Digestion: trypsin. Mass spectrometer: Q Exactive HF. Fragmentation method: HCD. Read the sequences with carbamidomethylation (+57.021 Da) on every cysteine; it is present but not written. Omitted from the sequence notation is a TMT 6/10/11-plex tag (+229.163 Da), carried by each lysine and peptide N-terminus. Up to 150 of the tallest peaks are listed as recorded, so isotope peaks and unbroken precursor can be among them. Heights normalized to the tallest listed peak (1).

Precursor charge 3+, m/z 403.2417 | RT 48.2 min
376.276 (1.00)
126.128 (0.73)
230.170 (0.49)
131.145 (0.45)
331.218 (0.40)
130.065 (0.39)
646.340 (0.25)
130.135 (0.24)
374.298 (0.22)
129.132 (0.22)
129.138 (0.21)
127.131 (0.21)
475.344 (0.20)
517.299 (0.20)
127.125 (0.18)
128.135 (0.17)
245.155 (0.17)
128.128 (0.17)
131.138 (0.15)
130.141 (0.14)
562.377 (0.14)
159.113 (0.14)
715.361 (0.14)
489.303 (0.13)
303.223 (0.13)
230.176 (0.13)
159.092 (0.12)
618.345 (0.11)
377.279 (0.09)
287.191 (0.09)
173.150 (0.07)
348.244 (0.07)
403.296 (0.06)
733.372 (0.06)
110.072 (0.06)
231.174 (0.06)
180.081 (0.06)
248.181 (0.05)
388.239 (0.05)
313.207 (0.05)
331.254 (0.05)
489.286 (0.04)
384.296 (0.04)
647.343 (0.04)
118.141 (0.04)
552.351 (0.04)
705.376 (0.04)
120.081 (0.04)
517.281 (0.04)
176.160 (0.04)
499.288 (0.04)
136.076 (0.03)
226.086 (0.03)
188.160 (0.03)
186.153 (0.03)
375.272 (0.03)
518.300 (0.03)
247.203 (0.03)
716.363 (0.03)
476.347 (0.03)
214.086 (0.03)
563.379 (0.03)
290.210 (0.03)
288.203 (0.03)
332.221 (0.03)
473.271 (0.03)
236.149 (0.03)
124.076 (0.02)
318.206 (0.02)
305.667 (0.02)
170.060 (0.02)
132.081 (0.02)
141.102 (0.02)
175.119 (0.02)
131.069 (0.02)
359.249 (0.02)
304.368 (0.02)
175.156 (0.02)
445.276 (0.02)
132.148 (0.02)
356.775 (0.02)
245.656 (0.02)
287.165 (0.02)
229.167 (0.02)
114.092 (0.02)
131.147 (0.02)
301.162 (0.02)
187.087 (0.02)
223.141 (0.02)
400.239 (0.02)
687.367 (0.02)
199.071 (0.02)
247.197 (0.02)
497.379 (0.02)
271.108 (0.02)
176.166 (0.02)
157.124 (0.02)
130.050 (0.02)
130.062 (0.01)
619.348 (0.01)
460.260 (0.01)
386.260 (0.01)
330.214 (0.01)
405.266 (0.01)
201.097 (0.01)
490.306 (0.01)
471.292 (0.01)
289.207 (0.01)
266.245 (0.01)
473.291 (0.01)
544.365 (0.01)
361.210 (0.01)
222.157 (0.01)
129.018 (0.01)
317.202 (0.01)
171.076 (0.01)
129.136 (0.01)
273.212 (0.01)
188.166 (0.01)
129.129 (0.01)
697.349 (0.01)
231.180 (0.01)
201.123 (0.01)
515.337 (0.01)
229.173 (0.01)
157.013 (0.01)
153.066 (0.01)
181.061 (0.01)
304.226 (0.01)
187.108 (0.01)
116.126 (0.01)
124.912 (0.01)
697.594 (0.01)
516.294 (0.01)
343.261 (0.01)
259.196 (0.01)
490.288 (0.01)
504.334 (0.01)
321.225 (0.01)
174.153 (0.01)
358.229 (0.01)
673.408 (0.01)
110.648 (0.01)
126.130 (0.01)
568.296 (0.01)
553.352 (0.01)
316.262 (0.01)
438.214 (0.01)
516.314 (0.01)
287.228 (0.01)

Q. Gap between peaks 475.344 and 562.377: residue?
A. Gap of 87.033 observed, consistent with residue mass 87.032 for serine (S).

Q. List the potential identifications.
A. MLDGSVK [0.85] or something unlisted [0.15]

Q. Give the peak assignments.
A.
126.128  tag reporter
126.130  tag reporter
127.125  tag reporter
127.131  tag reporter
128.128  tag reporter
128.135  tag reporter
129.129  tag reporter
129.132  tag reporter
129.136  tag reporter
129.138  tag reporter
130.135  tag reporter
130.141  tag reporter
131.138  tag reporter
131.145  tag reporter
131.147  tag reporter
132.148  tag reporter isotope
230.170  tag ion
231.174  tag ion isotope
359.249  y1-NH3
361.210  b1
376.276  y1
377.279  y1 isotope
475.344  y2
476.347  y2 isotope
544.365  y3-H2O
562.377  y3
563.379  y3 isotope
618.345  a4
619.348  a4 isotope
646.340  b4
647.343  b4 isotope
705.376  a5
715.361  b5-H2O
716.363  b5-H2O isotope
733.372  b5

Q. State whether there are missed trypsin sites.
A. No, none.

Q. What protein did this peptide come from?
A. Talin-2 (TLN2, Q9Y4G6), residues 94 to 100.

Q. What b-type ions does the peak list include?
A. b1, b4 and b5.